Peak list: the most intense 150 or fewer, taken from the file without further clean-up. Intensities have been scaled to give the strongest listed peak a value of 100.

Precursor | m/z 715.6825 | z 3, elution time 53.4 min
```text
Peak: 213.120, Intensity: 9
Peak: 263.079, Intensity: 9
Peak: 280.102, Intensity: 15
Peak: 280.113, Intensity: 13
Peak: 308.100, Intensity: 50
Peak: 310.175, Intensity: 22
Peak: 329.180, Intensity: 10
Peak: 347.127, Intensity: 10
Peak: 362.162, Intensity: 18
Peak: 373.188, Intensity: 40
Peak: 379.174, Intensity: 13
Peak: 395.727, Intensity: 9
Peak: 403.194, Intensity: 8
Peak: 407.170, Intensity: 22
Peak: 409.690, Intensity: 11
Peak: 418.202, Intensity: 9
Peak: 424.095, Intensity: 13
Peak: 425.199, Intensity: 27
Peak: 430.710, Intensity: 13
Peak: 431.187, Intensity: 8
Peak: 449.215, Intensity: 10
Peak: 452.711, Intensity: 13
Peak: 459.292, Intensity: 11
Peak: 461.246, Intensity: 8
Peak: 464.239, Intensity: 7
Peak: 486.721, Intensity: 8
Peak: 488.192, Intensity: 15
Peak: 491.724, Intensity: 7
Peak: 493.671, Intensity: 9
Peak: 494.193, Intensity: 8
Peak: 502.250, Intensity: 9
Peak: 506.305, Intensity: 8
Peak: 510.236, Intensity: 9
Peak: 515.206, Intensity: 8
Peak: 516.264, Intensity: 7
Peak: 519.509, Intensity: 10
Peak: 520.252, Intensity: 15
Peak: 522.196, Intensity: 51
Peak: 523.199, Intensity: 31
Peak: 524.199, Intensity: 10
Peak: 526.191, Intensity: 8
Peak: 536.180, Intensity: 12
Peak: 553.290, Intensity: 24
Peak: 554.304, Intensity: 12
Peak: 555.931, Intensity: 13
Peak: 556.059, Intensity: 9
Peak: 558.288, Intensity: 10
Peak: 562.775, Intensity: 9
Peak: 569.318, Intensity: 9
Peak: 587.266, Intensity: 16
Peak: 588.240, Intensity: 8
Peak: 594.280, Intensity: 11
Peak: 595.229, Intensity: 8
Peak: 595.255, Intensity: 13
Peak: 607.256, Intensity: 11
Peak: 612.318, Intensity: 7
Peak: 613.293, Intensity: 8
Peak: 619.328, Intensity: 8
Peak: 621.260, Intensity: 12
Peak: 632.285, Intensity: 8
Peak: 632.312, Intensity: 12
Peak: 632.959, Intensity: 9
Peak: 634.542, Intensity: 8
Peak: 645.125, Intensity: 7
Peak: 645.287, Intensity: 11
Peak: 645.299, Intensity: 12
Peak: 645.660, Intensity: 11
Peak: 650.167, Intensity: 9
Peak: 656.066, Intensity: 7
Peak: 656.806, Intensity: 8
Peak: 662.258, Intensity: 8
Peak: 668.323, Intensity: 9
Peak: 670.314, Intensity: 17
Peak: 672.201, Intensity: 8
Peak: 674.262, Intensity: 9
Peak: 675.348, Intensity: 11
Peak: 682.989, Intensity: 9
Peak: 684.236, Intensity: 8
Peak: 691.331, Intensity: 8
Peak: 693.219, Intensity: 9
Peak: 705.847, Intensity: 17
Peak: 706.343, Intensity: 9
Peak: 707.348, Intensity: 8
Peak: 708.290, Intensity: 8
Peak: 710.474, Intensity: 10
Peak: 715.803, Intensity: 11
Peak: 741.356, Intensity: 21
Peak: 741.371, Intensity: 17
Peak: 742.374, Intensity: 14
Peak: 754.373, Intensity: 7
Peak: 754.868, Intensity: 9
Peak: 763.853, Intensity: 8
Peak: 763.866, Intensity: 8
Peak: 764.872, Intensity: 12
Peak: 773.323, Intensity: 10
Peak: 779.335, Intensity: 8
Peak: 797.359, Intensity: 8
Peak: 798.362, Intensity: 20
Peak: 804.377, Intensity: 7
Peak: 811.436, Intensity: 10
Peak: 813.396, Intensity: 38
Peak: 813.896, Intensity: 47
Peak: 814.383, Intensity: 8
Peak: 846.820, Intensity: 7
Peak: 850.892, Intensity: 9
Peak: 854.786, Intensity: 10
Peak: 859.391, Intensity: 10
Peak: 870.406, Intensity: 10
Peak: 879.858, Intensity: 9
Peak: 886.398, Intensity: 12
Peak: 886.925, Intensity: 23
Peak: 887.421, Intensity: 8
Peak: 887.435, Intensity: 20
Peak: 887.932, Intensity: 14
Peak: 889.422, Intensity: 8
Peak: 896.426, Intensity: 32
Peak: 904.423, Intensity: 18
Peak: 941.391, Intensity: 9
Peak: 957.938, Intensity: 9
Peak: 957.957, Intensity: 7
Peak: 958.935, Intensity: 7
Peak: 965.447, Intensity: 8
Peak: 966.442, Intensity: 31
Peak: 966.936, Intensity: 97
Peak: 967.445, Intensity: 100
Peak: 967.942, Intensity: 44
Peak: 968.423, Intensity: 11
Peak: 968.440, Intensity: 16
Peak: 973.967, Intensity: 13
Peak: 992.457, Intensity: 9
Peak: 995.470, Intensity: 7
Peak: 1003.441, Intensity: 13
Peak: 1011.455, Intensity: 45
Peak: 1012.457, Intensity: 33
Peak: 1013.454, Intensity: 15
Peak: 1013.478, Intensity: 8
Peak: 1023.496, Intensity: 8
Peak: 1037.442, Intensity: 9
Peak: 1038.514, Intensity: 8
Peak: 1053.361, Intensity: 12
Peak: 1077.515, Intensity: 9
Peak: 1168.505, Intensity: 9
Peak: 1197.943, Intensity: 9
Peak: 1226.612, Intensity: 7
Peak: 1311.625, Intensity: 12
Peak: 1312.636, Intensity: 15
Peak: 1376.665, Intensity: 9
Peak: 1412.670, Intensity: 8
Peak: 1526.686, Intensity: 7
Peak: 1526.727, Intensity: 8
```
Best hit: VIC(cam)FVDVSTLN(deam)VEDKDYK
Posterior probability: 99%
Close rivals: none in contention
Modified residues: carbamidomethylation on C3 and deamidation on N11
Error: -4.2 ppm
Intensity explained: 43%
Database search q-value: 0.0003
Neutral mass: 2144.026 Da
Assigned peaks: 310.175 -> y2, 425.199 -> y3, 553.290 -> y4, 668.323 -> y5, 797.359 -> y6, 896.426 -> y7, 1011.455 -> y8, 562.775 -> y9++, 613.293 -> y10++, 1312.636 -> y11, 656.806 -> y11++, 1526.727 -> y13, 763.866 -> y13++, 813.396 -> y14++, 886.925 -> y15++, 966.936 -> y16++, 1023.496 -> y17++, 373.188 -> b3, 520.252 -> b4, 619.328 -> b5, 754.868 -> y13-H2O++, 804.377 -> y14-H2O++, 957.938 -> y16-H2O++, 502.250 -> b4-H2O, 407.170 -> internal C(cam)FV, 488.192 -> internal EDKD, 522.196 -> internal C(cam)FVD, 523.199 -> internal C(cam)FVD iso1, 524.199 -> internal C(cam)FVD iso2, 813.896 -> y14++ iso1, 887.421 -> y15++ iso1, 887.435 -> y15++ iso1, 887.932 -> y15++ iso2, 967.445 -> y16++ iso1, 967.942 -> y16++ iso2, 968.440 -> y16++ iso3, 1012.457 -> y8 iso1, 1013.454 -> y8 iso2

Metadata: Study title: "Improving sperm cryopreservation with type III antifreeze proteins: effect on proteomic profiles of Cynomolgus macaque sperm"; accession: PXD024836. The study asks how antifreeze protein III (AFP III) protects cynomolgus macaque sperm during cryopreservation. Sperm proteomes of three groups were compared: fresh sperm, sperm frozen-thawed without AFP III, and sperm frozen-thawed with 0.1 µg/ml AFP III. The digest was prepared with trypsin. Spectra were acquired on timsTOF Pro.